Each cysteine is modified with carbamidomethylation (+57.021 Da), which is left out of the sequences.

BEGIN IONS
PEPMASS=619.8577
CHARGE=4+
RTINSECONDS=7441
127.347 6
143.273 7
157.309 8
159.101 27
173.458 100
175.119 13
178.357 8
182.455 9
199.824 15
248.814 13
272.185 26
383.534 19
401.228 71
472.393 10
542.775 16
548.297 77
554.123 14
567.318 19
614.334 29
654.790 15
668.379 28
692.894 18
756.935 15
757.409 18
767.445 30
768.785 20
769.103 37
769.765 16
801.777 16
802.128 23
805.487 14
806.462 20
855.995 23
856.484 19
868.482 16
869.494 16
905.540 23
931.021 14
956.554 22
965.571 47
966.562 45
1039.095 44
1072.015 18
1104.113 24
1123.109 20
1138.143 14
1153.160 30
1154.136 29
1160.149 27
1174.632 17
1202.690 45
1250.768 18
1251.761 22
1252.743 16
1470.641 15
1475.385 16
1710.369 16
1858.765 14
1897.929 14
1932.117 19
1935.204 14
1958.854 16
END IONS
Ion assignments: z1 at 159.101, y1 at 175.119, z2 at 272.185, z3 at 401.228, z4 at 548.297, c7 at 567.318, z10++ at 614.334, c8 at 668.379, c9 at 767.445, z21+++ at 768.785, z22+++ at 801.777, z14++ at 855.995, c10 at 868.482, z15++ at 905.540, c19++ at 965.571, c20++ at 1039.095, c22++ at 1160.149, c13 at 1250.768, c13 isotope at 1251.761
Proposed peptides:
1. GVAGAPPTVTLLRSERPPIFEIR [very strong]
Mods: none | Chemical formula: C112H186N32O31 | Precursor error: +2.2 ppm | Intensity explained: 40% | Cleavages seen: 11 of 22 | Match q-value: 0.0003 | Protein: Prolow-density lipoprotein receptor-related protein 1 (Lrp1, Q91ZX7) | Residues: 772-794 | Protein's organism: Mus musculus | Residues whose order the peaks leave open: A3-P7, L11-R13, S14-I19

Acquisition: The sample is from Mus musculus. Cross-linking mass spectrometry with the MS-cleavable cross-linker DSSO was used to map protein-protein interactions and complex architecture in synaptosome and microsome fractions from mouse hippocampus and cerebellum. Each preparation was fractionated by strong cation exchange and the later, higher-charged fractions were analysed by LC-MS. Experimental condition: run type: fraction series; strain: C57BL/6; material: cerebellum; extract: synaptosome fraction; treatment: DSSO cross-linking; fraction: SCX fraction 18. For digestion, trypsin was used. The fragmentation method was ETD, and the measurements were made on LTQ Orbitrap Elite.